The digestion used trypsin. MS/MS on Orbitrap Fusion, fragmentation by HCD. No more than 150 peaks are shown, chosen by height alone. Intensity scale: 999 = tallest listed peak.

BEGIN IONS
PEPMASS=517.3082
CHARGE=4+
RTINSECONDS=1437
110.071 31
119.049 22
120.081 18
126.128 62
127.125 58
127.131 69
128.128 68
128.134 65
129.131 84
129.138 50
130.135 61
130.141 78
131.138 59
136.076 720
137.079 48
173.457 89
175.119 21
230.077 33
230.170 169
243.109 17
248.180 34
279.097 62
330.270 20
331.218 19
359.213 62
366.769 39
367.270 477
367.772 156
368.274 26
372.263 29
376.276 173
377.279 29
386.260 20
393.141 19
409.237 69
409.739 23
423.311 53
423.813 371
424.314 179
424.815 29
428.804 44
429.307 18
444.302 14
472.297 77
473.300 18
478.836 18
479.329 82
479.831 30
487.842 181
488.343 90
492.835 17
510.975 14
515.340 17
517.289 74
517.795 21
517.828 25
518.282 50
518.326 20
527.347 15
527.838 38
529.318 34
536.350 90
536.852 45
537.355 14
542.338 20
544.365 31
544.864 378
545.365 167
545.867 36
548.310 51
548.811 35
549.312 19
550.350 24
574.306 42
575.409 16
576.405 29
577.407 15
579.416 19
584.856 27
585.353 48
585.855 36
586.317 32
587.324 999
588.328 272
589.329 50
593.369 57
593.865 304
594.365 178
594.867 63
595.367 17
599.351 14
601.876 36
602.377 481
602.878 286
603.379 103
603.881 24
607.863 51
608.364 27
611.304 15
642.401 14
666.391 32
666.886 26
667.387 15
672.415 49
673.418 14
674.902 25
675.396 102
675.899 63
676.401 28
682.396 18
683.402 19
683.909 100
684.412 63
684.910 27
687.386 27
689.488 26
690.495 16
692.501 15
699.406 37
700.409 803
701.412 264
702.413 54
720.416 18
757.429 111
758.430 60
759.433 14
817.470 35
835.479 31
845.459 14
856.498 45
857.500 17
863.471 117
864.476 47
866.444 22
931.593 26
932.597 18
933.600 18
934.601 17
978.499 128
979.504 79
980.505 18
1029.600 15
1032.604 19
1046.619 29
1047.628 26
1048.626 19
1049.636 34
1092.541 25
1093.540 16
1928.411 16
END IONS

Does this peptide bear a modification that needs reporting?
Yep: a TMT 6/10/11-plex tag on the N-terminus, a TMT 6/10/11-plex tag on K10 and a TMT 6/10/11-plex tag on K11.

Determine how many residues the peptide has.
Length: 11 residues.

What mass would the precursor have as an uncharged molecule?
Neutral mass: 2065.204 Da; formula: (m/z − 1.00728) × 4.

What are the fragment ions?
126.128 reporter | 127.125 reporter | 127.131 reporter | 128.128 reporter | 128.134 reporter | 129.131 reporter | 129.138 reporter | 130.135 reporter | 130.141 reporter | 131.138 reporter | 136.076 imm Y | 137.079 imm Y 13C | 230.077 internal-DN | 230.170 intact tag | 243.109 internal-NQ | 279.097 internal-YD | 331.218 a_1 | 359.213 b_1 | 367.270 y_2++ | 367.772 y_2++ 13C | 368.274 y_2++ 13C2 | 376.276 y_1 | 377.279 y_1 13C | 393.141 internal-YDN | 423.813 y_3++ | 424.314 y_3++ 13C | 424.815 y_3++ 13C2 | 444.302 a_2 | 472.297 b_2 | 473.300 b_2 13C | 479.329 y_4-NH3++ | 479.831 y_4-NH3++ 13C | 487.842 y_4++ | 488.343 y_4++ 13C | 536.350 y_5-NH3++ | 536.852 y_5-NH3++ 13C | 537.355 y_5-NH3++ 13C2 | 544.864 y_5++ | 545.365 y_5++ 13C | 545.867 y_5++ 13C2 | 587.324 b_3 | 588.328 b_3 13C | 589.329 b_3 13C2 | 593.369 y_6-H2O++ | 593.865 y_6-NH3++ | 594.365 y_6-NH3++ 13C | 594.867 y_6-NH3++ 13C2 | 595.367 y_6-NH3++ 13C3 | 602.377 y_6++ | 602.878 y_6++ 13C | 603.379 y_6++ 13C2 | 603.881 y_6++ 13C3 | 672.415 a_4 | 673.418 a_4 13C | 674.902 y_7-H2O++ | 675.396 y_7-NH3++ | 675.899 y_7-NH3++ 13C | 676.401 y_7-NH3++ 13C2 | 682.396 b_4-H2O | 683.909 y_7++ | 684.412 y_7++ 13C | 684.910 y_7++ 13C2 | 700.409 b_4 | 701.412 b_4 13C | 702.413 b_4 13C2 | 835.479 a_5 | 845.459 b_5-H2O | 863.471 b_5 | 864.476 b_5 13C | 978.499 b_6 | 979.504 b_6 13C | 980.505 b_6 13C2 | 1092.541 b_7 | 1093.540 b_7 13C

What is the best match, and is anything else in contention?
[+229.1629]-ELDLYDNQIK[+229.1629]K[+229.1629] 99%

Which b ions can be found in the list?
b1, b2, b3, b4, b5, b6 and b7.

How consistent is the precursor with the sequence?
Error +0.4 ppm vs. calculated m/z 517.3080.